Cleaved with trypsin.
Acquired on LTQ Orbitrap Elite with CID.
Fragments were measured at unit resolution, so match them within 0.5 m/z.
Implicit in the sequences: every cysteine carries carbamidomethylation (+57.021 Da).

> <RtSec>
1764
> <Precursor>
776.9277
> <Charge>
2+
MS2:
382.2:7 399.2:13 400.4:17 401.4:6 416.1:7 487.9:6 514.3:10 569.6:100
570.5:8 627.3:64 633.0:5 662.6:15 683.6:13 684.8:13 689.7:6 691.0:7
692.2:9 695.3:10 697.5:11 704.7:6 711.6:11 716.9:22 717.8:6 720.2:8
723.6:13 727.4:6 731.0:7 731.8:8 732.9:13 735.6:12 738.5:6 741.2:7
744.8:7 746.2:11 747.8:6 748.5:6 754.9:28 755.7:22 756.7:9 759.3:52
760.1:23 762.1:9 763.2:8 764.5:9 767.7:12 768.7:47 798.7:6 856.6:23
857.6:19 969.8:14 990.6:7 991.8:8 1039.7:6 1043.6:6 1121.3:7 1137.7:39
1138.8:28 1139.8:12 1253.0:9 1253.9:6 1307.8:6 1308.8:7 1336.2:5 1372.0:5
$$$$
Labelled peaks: 400.4 y_4, 514.3 y_5 +N, 856.6 y_8 +TKL, 969.8 y_9 +I, 1137.7 y_11 +PA, 569.6 y_11(2+), 1253.0 y_12 +D, 416.1 b_3 +WND, 697.5 b_6 +PAI, 1039.7 b_9 +TKL, 1307.8 b_12 +NPG, 738.5 y_7-NH3, 399.2 b_3-NH3, 627.3 y_6 or y_12(2+), 401.4 y_4 13C, 1138.8 y_11 13C, 1253.9 y_12 13C
Top candidate: WNDPAITKLNPGVK (very strong, 99%)
Modified residues: none; Molecular formula: C71H113N19O20; Backbone bonds with an ion: 7 of 13; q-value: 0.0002; Measured neutral mass: 1551.841 Da; Stretches of unproven order: W1-N2, P4-A5, T7-L9, P11-G12, V13-K14